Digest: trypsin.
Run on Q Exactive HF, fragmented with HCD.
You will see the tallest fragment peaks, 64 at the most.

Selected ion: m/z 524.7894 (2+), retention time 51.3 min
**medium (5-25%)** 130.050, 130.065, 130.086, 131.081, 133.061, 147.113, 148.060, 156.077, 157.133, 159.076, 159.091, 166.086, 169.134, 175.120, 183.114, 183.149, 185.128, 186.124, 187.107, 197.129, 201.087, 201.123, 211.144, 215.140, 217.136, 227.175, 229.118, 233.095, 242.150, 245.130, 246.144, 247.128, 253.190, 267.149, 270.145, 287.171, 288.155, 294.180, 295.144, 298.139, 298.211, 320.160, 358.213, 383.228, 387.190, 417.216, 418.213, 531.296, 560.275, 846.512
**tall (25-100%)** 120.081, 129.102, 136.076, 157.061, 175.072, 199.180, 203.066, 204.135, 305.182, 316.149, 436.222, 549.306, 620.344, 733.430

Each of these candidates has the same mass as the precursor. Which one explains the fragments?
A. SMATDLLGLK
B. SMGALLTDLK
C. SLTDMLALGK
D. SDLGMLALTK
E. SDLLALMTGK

Choice E (SDLLALMTGK). Matched b and y ions per candidate: 1 for A, 1 for B, 3 for C, 5 for D and 10 for E.

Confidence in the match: confident, 99%
Interpreted peaks: y1-H2O at 129.10; y1-NH3 at 130.09; int(TG-CO) at 131.08; y1 at 147.11; int(LA-CO) at 157.13; int(TG) at 159.08; a2 at 175.07; int(LA) at 185.13; y2-H2O at 186.12; y2-NH3 at 187.11; int(LL-CO) at 199.18; int(DL-CO) at 201.12; b2 at 203.07; y2 at 204.14; int(LM-CO) at 217.14; int(LL) at 227.18; int(DL) at 229.12; int(MT) at 233.10; int(LM) at 245.13; y3-H2O at 287.17; a3 at 288.16; b3-H2O at 298.14; int(LLA) at 298.21; y3 at 305.18; b3 at 316.15; y7-H2O^2 at 358.21; int(ALMT) at 417.22; y4-H2O at 418.21; y4 at 436.22; y5-H2O at 531.30; y5 at 549.31; y6 at 620.34; y7 at 733.43; y8 at 846.51